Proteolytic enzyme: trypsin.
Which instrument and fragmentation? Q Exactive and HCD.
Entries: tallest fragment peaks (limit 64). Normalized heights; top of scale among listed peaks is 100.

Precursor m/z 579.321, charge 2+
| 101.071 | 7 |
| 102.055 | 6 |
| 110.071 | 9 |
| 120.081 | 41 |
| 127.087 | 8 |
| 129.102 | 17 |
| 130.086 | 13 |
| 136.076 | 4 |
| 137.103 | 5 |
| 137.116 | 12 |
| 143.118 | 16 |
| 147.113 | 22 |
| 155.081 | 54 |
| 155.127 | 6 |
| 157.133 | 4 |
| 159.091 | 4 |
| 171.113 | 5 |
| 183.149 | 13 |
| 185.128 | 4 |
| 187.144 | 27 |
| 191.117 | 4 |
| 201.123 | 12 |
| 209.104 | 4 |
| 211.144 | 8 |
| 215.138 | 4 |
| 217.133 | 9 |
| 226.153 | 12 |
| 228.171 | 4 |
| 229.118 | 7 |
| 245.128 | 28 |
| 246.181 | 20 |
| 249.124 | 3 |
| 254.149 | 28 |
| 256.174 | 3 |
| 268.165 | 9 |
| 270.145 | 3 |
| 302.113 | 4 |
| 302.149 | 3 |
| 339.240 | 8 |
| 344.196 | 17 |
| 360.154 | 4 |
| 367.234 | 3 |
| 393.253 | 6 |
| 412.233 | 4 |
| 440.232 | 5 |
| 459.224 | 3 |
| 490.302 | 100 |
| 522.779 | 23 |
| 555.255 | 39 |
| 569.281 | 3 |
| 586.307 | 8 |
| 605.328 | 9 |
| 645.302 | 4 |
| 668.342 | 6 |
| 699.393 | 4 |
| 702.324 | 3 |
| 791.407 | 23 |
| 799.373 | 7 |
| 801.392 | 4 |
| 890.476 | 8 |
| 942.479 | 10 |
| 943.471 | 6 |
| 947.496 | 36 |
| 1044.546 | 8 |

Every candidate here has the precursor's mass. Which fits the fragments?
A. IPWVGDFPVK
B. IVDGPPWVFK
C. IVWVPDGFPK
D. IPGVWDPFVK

Choice D, IPGVWDPFVK. Matched b and y fragment ions: 9 for A, 4 for B, 3 for C and 14 for D.

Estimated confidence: 99%
Fragment annotation:
imm F	120.08
internal PG-CO	127.09
y1-H2O	129.10
y1-NH3	130.09
y1	147.11
internal PG	155.08
imm W	159.09
a2	183.15
b2	211.14
internal PF-CO	217.13
y2-H2O	228.17
internal PF	245.13
y2	246.18
internal PGV	254.15
b3	268.17
internal WD	302.11
a4	339.24
internal PFV	344.20
internal DPF	360.15
b4	367.23
y3	393.25
internal PGVW	440.23
internal DPFV	459.22
y4	490.30
y9^2	522.78
internal PGVWD	555.26
y5	605.33
b6	668.34
y6	791.41
y7	890.48
y8	947.50
y9	1044.55